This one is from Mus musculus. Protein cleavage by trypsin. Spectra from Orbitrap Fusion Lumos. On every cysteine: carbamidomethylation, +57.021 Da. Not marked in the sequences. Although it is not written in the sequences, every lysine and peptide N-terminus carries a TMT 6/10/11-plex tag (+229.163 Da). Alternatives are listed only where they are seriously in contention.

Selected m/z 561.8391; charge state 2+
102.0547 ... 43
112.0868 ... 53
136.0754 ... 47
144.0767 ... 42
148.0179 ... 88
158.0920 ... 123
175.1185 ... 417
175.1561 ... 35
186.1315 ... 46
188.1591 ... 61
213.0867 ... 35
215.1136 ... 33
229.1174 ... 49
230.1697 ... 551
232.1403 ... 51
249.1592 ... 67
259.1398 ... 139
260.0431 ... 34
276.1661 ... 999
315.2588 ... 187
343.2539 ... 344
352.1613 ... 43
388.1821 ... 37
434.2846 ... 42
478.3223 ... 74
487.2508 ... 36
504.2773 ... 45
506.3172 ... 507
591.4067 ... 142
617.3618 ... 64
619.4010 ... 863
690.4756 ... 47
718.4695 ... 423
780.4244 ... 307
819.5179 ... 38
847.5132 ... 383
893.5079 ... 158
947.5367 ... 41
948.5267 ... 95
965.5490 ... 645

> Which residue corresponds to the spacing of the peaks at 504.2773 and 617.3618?
The gap amounts to 113.0845; the matching residue is leucine or isoleucine (L/I) at residue mass 113.0841.

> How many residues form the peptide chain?
7 residues.

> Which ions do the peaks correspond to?
immonium E: 102.0547
immonium R-17: 112.0868
immonium Y: 136.0754
y1-17: 158.0920
y1: 175.1185
int VE: 229.1174
whole tag: 230.1697
y2-17: 259.1398
y2: 276.1661
a1: 315.2588
b1: 343.2539
y3-17: 388.1821
a2: 478.3223
y4-17: 487.2508
y4: 504.2773
b2: 506.3172
a3: 591.4067
y5: 617.3618
b3: 619.4010
a4: 690.4756
b4: 718.4695
y6: 780.4244
a5: 819.5179
b5: 847.5132

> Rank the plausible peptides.
LYLVETR
Confidence: 0.99

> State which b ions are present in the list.
b1, b2, b3, b4 and b5.

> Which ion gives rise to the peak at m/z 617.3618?
m/z 617.3618, ion y5, the last 5 residues (LVETR), charge 1+.

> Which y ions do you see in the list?
y1, y2, y4, y5 and y6.

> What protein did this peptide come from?
Low-density lipoprotein receptor-related protein 2 (Lrp2, A2ARV4), residues 480 to 486.